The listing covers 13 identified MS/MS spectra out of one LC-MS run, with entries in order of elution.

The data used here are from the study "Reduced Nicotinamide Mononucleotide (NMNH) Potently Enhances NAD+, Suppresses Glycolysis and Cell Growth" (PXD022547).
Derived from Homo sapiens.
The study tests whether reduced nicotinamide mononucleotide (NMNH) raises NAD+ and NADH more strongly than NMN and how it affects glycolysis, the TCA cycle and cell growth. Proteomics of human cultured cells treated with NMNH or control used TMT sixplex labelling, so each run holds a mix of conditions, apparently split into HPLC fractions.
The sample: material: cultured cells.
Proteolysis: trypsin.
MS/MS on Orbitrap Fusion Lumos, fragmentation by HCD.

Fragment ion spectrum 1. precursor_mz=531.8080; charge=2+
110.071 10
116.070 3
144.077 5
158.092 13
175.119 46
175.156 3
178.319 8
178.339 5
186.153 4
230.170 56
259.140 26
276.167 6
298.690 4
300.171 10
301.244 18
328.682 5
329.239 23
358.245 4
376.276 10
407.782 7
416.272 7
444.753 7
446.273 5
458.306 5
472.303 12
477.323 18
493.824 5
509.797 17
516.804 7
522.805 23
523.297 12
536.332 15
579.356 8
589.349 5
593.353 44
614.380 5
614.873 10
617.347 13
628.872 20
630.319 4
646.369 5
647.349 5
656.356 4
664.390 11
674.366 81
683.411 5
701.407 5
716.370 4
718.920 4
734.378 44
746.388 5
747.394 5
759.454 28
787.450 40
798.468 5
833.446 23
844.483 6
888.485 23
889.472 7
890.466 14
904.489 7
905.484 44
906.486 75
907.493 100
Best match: (+229.16)-VSNSGITR
How sure: almost certain
Modifications: a TMT 6/10/11-plex tag on the N-terminus; Mass error: -1.7 ppm; Bond coverage: 6 of 7; From protein: T-complex protein 1 subunit delta (CCT4, P50991)
Assigned peaks: y1 (175.12); y2 (276.17); y4 (446.27); y6 (647.35); y7 (734.38); b1 (329.24); b2 (416.27); b4 (617.35); b5 (674.37); b6 (787.45); y1-NH3 (158.09); y2-NH3 (259.14); y6-NH3 (630.32); y7-H2O (716.37); b5-H2O (656.36); a1 (301.24); a4 (589.35); a5 (646.37); a6 (759.45); prec-H2O++ (522.81); prec-NH3++ (523.30); intact tag (230.17)

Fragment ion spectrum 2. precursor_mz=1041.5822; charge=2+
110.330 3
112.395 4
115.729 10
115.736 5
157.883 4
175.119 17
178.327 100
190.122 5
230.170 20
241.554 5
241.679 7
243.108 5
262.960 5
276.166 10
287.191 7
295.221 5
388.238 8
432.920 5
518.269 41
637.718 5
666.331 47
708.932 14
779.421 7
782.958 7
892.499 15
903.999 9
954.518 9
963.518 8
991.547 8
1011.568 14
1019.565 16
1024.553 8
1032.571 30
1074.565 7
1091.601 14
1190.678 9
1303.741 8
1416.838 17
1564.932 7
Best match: (+229.16)-GTYDILVTK(+229.16)DNQTR
How sure: almost certain
Modifications: a TMT 6/10/11-plex tag on the N-terminus and a TMT 6/10/11-plex tag on K9; Mass error: -1.2 ppm; Bond coverage: 9 of 13; From protein: cAMP-dependent protein kinase type II-alpha regulatory subunit (PRKAR2A, P13861)
Assigned peaks: y1 (175.12); y2 (276.17); y4 (518.27); y7 (1091.60); y8 (1190.68); y9 (1303.74); y10 (1416.84); y10++ (708.93); b1 (287.19); b2 (388.24); b4 (666.33); b5 (779.42); b6 (892.50); b7 (991.55); b10++ (782.96); b12++ (904.00); b13++ (954.52); y7-NH3 (1074.57); prec-H2O++ (1032.57); int. NQ (243.11); intact tag (230.17)

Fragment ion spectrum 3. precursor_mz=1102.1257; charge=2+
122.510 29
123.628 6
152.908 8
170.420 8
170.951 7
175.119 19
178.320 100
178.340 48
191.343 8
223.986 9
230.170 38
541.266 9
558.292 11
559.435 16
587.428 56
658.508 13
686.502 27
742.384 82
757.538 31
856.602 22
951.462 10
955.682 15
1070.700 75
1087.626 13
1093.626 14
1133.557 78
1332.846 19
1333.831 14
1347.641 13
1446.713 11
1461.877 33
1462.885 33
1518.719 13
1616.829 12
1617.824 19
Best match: (+229.16)-K(+229.16)VAVVDYVEPSPQGTR
How sure: almost certain
Modifications: a TMT 6/10/11-plex tag on the N-terminus and a TMT 6/10/11-plex tag on K1; Mass error: -2.1 ppm; Bond coverage: 10 of 15; From protein: Thioredoxin reductase 2, mitochondrial (TXNRD2, Q9NNW7)
Assigned peaks: y1 (175.12); y5 (558.29); y7 (742.38); y10 (1133.56); y12 (1347.64); y13 (1446.71); y15 (1616.83); b1 (587.43); b2 (686.50); b3 (757.54); b4 (856.60); b5 (955.68); b6 (1070.70); b8 (1332.85); b9 (1461.88); y5-NH3 (541.27); a1 (559.44); a2 (658.51); prec-NH3++ (1093.63); intact tag (230.17); b9 13C (1462.89); y15 13C (1617.82)

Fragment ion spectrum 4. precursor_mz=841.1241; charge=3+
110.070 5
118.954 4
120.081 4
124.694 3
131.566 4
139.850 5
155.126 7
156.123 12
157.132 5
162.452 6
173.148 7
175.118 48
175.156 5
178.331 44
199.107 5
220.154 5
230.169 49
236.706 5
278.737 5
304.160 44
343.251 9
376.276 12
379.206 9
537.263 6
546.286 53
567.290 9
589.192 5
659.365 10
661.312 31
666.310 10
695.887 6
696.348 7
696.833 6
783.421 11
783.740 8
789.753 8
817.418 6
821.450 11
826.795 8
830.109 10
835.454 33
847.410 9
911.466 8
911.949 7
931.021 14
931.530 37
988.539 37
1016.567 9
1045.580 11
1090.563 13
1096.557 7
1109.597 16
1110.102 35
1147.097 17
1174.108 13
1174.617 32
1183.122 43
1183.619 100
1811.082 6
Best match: (+229.16)-LK(+229.16)ETAEEEK(+229.16)DDLEER
How sure: highly likely
Modifications: a TMT 6/10/11-plex tag on the N-terminus, a TMT 6/10/11-plex tag on K2 and a TMT 6/10/11-plex tag on K9; Mass error: -0.9 ppm; Bond coverage: 6 of 14; From protein: Golgin subfamily B member 1 (GOLGB1, Q14789)
Assigned peaks: y1 (175.12); y2 (304.16); y4 (546.29); y5 (661.31); y9++ (696.35); b1 (343.25); b10++ (931.02); b11++ (988.54); b13++ (1109.60); b14++ (1174.11); prec-NH3+++ (835.45); intact tag (230.17); b13++ 13C (1110.10); b14++ 13C (1174.62)

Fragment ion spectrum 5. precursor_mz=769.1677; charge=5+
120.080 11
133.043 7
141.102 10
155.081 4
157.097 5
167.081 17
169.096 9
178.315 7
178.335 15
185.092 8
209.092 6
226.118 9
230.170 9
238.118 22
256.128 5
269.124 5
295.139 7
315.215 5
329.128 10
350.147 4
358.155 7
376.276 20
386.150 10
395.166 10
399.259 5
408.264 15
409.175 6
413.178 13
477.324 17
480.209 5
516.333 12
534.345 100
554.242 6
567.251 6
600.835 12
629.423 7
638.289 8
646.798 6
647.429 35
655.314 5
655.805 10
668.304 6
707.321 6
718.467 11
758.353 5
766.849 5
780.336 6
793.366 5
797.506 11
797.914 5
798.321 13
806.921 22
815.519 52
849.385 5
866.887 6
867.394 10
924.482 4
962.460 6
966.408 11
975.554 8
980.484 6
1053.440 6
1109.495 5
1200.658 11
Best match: (+42.01)-AEPSAATQSHSISSSSFGAEPSAPGGGGSPGAC(+57.02)PALGTK(+229.16)
How sure: highly likely
Modifications: acetylation on the N-terminus, carbamidomethylation on C33 and a TMT 6/10/11-plex tag on K39; Mass error: -1.1 ppm; Bond coverage: 10 of 38; From protein: Reticulon-3 (RTN3, O95197)
Assigned peaks: y1 (376.28); y2 (477.32); y3 (534.35); y4 (647.43); y5 (718.47); y6 (815.52); y6++ (408.26); y7 (975.55); y10 (1200.66); y10++ (600.84); y16++ (806.92); b11 (1109.50); y3-H2O (516.33); y4-H2O (629.42); y4-H2O++ (315.22); y6-H2O (797.51); y6-H2O++ (399.26); y16-H2O++ (797.91); b4-H2O (409.18); b5-H2O (480.21); b9-H2O (867.39); b13-NH3++ (646.80); int. AP-CO (141.10); int. PG (155.08); int. PS-CO (157.10); int. PS-H2O (167.08); int. AP (169.10); int. PS (185.09); int. APG (226.12); int. PSA-H2O (238.12); int. PSA (256.13); int. PGGG (269.12); int. AC(+57.02)P (329.13); int. PGAC(+57.02) (386.15); int. PGGGGS (413.18); int. PGAC(+57.02)PA (554.24); Imm-F (120.08); Imm-C(cam) (133.04); intact tag (230.17)

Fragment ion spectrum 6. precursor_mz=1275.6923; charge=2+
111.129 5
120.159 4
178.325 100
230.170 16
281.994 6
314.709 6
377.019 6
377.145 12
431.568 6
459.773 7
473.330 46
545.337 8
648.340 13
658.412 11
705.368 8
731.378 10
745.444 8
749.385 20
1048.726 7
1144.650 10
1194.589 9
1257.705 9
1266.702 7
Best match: (+229.16)-ESTTTPGQYVLTGLQSGQPK(+229.16)
How sure: highly likely
Modifications: a TMT 6/10/11-plex tag on the N-terminus and a TMT 6/10/11-plex tag on K20; Mass error: -1.7 ppm; Bond coverage: 7 of 19; From protein: SHC-transforming protein 1 (SHC1, P29353)
Assigned peaks: y2 (473.33); y4 (658.41); y5 (745.44); y9 (1144.65); b4 (648.34); b5 (749.39); b9 (1194.59); b5-H2O (731.38); prec-H2O++ (1266.70); intact tag (230.17)

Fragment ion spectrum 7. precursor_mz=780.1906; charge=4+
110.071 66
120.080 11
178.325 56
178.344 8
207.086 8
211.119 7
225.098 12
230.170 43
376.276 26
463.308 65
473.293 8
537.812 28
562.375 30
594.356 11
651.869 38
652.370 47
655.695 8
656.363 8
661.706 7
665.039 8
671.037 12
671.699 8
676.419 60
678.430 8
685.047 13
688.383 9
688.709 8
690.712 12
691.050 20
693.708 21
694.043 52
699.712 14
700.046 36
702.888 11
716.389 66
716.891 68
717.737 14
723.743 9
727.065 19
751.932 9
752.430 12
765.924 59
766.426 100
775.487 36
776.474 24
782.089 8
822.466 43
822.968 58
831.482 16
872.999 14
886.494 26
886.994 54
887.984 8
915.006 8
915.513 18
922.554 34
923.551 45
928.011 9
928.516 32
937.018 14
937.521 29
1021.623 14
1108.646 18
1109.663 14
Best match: (+229.16)-SGVEK(+229.16)DLDEVLQTHSVFVNVSK(+229.16)
How sure: almost certain
Modifications: a TMT 6/10/11-plex tag on the N-terminus, a TMT 6/10/11-plex tag on K5 and a TMT 6/10/11-plex tag on K22; Mass error: +0.2 ppm; Bond coverage: 18 of 21; From protein: Ribosome maturation protein SBDS (SBDS, Q9Y3A5)
Assigned peaks: y1 (376.28); y2 (463.31); y3 (562.38); y4 (676.42); y5 (775.49); y6 (922.55); y7 (1021.62); y8 (1108.65); y20+++ (915.51); b3 (473.29); b6++ (537.81); b7++ (594.36); b8++ (651.87); b9++ (716.39); b10++ (765.92); b11++ (822.47); b12++ (886.49); b13++ (937.02); b15+++ (699.71); b13-H2O++ (928.01); int. HS-H2O (207.09); int. HS (225.10); Imm-H (110.07); Imm-F (120.08); intact tag (230.17); b8++ 13C (652.37); b9++ 13C (716.89); b10++ 13C (766.43); b11++ 13C (822.97); b12++ 13C (886.99); b13++ 13C (937.52)

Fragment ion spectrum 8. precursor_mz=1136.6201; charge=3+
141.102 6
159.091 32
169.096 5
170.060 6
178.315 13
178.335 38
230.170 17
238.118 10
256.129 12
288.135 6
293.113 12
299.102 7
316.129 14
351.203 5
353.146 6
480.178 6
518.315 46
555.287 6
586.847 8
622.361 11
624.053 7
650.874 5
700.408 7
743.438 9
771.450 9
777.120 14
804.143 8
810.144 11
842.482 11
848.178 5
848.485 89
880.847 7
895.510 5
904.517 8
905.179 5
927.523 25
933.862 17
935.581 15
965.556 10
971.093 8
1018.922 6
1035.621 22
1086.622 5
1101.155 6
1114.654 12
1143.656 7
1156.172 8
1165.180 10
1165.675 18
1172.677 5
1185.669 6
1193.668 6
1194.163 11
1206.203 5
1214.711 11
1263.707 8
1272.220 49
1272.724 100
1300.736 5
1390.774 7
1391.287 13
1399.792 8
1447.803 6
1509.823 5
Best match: (+229.16)-YLK(+229.16)GDHAGVLK(+229.16)ASAETVDPASLWEY
How sure: highly likely
Modifications: a TMT 6/10/11-plex tag on the N-terminus, a TMT 6/10/11-plex tag on K3 and a TMT 6/10/11-plex tag on K11; Mass error: +0.1 ppm; Bond coverage: 11 of 24; From protein: Fascin (FSCN1, Q16658)
Assigned peaks: b5 (1035.62); b5++ (518.32); b6 (1172.68); b6++ (586.85); b7++ (622.36); b8 (1300.74); b8++ (650.87); b9 (1399.79); b9++ (700.41); b11++ (935.58); b12++ (971.09); b15++ (1114.65); b16++ (1165.18); b17++ (1214.71); b18++ (1272.22); y2-H2O (293.11); b16-H2O++ (1156.17); b17-NH3++ (1206.20); b18-NH3++ (1263.71); b21-H2O++ (1390.77); b21-NH3++ (1391.29); b22-NH3++ (1447.80); int. PAS-H2O (238.12); int. PAS (256.13); Imm-W (159.09); intact tag (230.17); b16++ 13C (1165.68); b18++ 13C (1272.72)

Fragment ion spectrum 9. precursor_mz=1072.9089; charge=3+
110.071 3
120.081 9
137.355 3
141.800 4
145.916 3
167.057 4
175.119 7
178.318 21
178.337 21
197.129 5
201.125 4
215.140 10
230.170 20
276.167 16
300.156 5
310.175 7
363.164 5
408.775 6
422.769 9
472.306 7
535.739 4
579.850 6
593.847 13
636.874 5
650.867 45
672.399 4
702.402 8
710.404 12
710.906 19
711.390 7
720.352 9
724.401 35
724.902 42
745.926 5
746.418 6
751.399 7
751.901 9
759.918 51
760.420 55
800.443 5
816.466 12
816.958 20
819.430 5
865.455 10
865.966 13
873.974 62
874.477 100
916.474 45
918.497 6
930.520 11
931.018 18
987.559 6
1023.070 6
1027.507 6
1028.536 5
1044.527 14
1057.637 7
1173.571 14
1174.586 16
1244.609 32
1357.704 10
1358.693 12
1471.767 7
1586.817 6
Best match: (+229.16)-QK(+229.16)EVNENFAIDLIAEQPVSEVETR
How sure: almost certain
Modifications: a TMT 6/10/11-plex tag on the N-terminus and a TMT 6/10/11-plex tag on K2; Mass error: -1.0 ppm; Bond coverage: 18 of 23; From protein: NADH dehydrogenase [ubiquinone] iron-sulfur protein 6, mitochondrial (NDUFS6, O75380)
Assigned peaks: y1 (175.12); y2 (276.17); y6 (720.35); y7 (819.43); y8 (916.47); y9 (1044.53); y10 (1173.57); y11 (1244.61); y12 (1357.70); b3++ (422.77); b4++ (472.31); b5 (1057.64); b6++ (593.85); b7++ (650.87); b8++ (724.40); b9++ (759.92); b10++ (816.47); b11++ (873.97); b12++ (930.52); y9-NH3 (1027.51); b9-NH3++ (751.40); b11-NH3++ (865.46); int. PV (197.13); int. AID (300.16); Imm-F (120.08); intact tag (230.17); b8++ 13C (724.90); b9-NH3++ 13C (751.90); b9++ 13C (760.42); b11++ 13C (874.48); b12++ 13C (931.02)

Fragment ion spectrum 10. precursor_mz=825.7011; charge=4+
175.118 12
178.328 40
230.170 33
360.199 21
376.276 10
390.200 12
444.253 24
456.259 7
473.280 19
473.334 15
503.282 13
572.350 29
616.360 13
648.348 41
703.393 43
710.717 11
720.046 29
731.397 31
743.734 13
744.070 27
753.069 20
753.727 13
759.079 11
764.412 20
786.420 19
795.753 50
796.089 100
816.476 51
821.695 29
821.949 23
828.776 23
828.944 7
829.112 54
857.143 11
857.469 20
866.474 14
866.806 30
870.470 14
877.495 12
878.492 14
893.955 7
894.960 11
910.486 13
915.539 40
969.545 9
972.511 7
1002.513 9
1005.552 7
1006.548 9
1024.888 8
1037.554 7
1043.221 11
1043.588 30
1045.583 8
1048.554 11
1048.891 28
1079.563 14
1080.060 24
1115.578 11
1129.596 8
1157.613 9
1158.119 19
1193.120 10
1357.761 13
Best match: (+229.16)-C(+57.02)LLDRVPEEEK(+229.16)DTNVQVLMVLGAGR
How sure: almost certain
Modifications: a TMT 6/10/11-plex tag on the N-terminus, carbamidomethylation on C1 and a TMT 6/10/11-plex tag on K11; Mass error: -0.9 ppm; Bond coverage: 16 of 24; From protein: Protein arginine N-methyltransferase 5 (PRMT5, O14744)
Assigned peaks: y1 (175.12); y4 (360.20); y5 (473.28); y6 (572.35); y7 (703.39); y8 (816.48); y9 (915.54); y10 (1043.59); y13 (1357.76); y19++ (1157.61); y21+++ (857.14); b1 (390.20); b2 (503.28); b3 (616.36); b4 (731.40); b5++ (444.25); b12+++ (648.35); b14++ (1079.56); b14+++ (720.05); b15+++ (753.07); b16++ (1193.12); b16+++ (795.75); b17+++ (828.78); b18+++ (866.47); y5-NH3 (456.26); b5-NH3 (870.47); b6-NH3 (969.55); intact tag (230.17); b16+++ 13C (796.09); b17+++ 13C (829.11); b18+++ 13C (866.81); b14++ 13C (1080.06); y19++ 13C (1158.12)

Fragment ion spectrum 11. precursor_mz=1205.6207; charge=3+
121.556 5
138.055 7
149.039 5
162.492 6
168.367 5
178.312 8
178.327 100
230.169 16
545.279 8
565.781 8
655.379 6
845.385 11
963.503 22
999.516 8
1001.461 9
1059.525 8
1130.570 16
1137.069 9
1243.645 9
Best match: (+229.16)-AEDNADTLALVFEAPNQEK(+229.16)VSDYEMK(+229.16)
How sure: highly likely
Modifications: a TMT 6/10/11-plex tag on the N-terminus, a TMT 6/10/11-plex tag on K19 and a TMT 6/10/11-plex tag on K26; Mass error: -0.8 ppm; Bond coverage: 7 of 25; From protein: Proliferating cell nuclear antigen (PCNA, P12004)
Assigned peaks: y12++ (963.50); y15++ (1137.07); b3 (545.28); b6 (845.39); b8 (1059.53); b9 (1130.57); b10 (1243.65); intact tag (230.17)

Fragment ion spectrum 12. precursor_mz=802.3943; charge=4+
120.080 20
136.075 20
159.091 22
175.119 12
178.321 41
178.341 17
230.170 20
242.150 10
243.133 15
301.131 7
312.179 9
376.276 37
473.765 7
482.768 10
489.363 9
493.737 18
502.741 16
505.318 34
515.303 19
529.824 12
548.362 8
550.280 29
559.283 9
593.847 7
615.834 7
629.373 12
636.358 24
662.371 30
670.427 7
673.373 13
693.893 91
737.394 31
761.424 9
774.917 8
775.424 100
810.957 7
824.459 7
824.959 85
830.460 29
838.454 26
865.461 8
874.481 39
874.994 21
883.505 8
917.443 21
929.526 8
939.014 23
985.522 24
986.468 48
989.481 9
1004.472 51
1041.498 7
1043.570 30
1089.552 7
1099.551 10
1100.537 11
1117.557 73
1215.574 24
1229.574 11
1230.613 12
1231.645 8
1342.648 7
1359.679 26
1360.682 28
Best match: (+229.16)-GLDFPAVNWVLQFDC(+57.02)PEDANTYIHR
How sure: highly likely
Modifications: a TMT 6/10/11-plex tag on the N-terminus and carbamidomethylation on C15; Mass error: -0.4 ppm; Bond coverage: 9 of 24; From protein: Probable ATP-dependent RNA helicase DDX10 (DDX10, Q13206)
Assigned peaks: y1 (175.12); y2 (312.18); y8 (989.48); y10 (1215.57); b3 (515.30); b4 (662.37); b6 (830.46); b7 (929.53); b8 (1043.57); Imm-F (120.08); Imm-Y (136.08); Imm-W (159.09); intact tag (230.17)

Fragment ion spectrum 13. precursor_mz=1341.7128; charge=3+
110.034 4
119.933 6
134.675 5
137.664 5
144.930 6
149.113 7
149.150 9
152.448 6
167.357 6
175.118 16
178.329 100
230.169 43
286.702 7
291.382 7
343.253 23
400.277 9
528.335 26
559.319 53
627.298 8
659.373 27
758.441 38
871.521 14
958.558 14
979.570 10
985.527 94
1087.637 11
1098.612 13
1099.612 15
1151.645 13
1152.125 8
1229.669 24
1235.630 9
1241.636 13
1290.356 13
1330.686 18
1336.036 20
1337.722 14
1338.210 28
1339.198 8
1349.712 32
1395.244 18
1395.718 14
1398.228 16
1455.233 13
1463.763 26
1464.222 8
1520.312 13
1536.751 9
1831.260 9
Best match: (+229.16)-LGQMVLSGVDTVLGK(+229.16)SEEWADNHLPLTDAELAR
How sure: highly likely
Modifications: a TMT 6/10/11-plex tag on the N-terminus and a TMT 6/10/11-plex tag on K15; Mass error: -0.6 ppm; Bond coverage: 15 of 32; From protein: Perilipin-3 (PLIN3, O60664)
Assigned peaks: y1 (175.12); y5 (559.32); y9 (985.53); y10 (1098.61); y12 (1349.71); y24++ (1455.23); b1 (343.25); b2 (400.28); b3 (528.34); b4 (659.37); b5 (758.44); b6 (871.52); b7 (958.56); b10 (1229.67); b18++ (1151.65); b21++ (1337.72); y22-H2O++ (1338.21); prec-NH3+++ (1336.04); int. PLTDAE (627.30); intact tag (230.17); y10 13C (1099.61)